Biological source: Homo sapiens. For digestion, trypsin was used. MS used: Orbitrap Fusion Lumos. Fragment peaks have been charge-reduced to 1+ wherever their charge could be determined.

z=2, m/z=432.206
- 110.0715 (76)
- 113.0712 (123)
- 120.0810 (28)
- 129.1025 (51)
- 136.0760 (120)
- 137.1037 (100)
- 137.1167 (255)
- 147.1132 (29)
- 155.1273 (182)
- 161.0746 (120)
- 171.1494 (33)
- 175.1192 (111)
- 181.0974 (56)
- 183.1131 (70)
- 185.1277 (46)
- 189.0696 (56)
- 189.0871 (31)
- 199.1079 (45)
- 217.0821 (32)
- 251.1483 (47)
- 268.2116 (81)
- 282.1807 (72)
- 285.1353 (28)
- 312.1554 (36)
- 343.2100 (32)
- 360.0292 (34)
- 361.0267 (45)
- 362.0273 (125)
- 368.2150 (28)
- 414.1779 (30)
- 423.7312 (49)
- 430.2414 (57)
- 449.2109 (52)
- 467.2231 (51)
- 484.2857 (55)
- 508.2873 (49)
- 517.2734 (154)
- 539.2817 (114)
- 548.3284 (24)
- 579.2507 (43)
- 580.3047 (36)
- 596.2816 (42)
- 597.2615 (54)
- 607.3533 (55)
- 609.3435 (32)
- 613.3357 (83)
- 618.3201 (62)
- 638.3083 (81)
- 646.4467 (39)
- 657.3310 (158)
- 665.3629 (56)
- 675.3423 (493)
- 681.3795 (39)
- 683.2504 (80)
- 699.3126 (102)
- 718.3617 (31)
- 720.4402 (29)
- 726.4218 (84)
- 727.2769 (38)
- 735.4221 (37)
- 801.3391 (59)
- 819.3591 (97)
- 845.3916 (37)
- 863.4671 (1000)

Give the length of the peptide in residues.
Length: 9 residues.

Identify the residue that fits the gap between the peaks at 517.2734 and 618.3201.
Observed difference: 101.0467. Matching residue: threonine (T). Residue mass: 101.0477.

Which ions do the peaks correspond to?
  175.1192 y1
  343.2100 y3
  430.2414 y4
  517.2734 y5
  618.3201 y6
  675.3423 y7
  189.0696 b2
  657.3310 y7-H2O
  161.0746 a2

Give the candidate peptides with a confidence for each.
GMGTSSPAR
Probability correct: 0.99

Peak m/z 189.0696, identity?
The peak at m/z 189.0696 is b2: the first 2 residues (GM), charge 1+.

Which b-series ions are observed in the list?
b2.

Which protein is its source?
Programmed cell death protein 1 (PDCD1, Q15116), residues 256 to 264.

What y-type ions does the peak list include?
y1, y3, y4, y5, y6 and y7.